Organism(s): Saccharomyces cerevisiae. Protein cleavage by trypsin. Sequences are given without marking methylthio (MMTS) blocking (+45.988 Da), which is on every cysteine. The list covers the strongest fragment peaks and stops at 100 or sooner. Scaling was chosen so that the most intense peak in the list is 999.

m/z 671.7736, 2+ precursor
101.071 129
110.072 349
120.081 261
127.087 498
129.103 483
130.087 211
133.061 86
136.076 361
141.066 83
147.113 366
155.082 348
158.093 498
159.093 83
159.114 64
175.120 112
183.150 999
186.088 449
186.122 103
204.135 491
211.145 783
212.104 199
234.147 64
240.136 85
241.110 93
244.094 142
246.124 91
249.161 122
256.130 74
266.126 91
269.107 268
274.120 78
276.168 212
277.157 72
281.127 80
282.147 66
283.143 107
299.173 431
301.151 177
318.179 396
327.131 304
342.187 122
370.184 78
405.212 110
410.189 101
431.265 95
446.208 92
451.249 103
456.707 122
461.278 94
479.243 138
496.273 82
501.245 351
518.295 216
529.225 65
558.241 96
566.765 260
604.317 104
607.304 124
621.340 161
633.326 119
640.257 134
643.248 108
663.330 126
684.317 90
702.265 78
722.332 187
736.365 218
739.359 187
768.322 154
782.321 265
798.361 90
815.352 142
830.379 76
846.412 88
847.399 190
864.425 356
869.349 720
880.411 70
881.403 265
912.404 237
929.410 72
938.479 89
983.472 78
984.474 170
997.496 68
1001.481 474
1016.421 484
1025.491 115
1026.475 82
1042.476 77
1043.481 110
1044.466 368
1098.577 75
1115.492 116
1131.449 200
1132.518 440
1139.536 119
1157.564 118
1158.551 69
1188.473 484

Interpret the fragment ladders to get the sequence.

With m/z 671.7736 and charge 2+, the precursor has a neutral mass of 1341.533 Da.

y series, C-terminal residue first, counted from water plus a proton (19.018):
y1 175.120: +156.102 = R
y2 276.168: +101.048 = T
y3 405.212: +129.044 = E
y4 518.295: +113.083 = L/I
y5 633.326: +115.031 = D
y6 782.321: +148.995 = C(+45.99)
y7 869.349: +87.028 = S
y8 1016.421: +147.072 = F
y9 1131.449: +115.028 = D
y10 1188.473: +57.024 = G
From the last y ion up to MH+: 154.07 = a gap consistent with G + P

In the b series, reading runs from the N-terminus and begins at a proton (1.007):
b2 155.082: +154.075 = a gap consistent with G + P
b3 212.104: +57.022 = G
b4 327.131: +115.027 = D

That gives <154.075>GDFSCDLETR; these steps do not settle the rest. L stands for leucine or isoleucine, which have the same mass.

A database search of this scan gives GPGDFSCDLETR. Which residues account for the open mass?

154.075 Da is GP, whose residues add up to 154.074.
The peptide's calculated mass is 1341.533 Da.

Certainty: 0.99
Matched peaks: 175.120 = y1 +R; 276.168 = y2 +T; 405.212 = y3 +E; 518.295 = y4 +L; 633.326 = y5 +D; 782.321 = y6 +C; 869.349 = y7 +S; 1016.421 = y8 +F; 1131.449 = y9 +D; 1188.473 = y10 +G; 155.082 = b2 +GP; 212.104 = b3 +G; 327.131 = b4 +D; 158.093 = y1-NH3; 127.087 = a2; 120.081 = imm(F)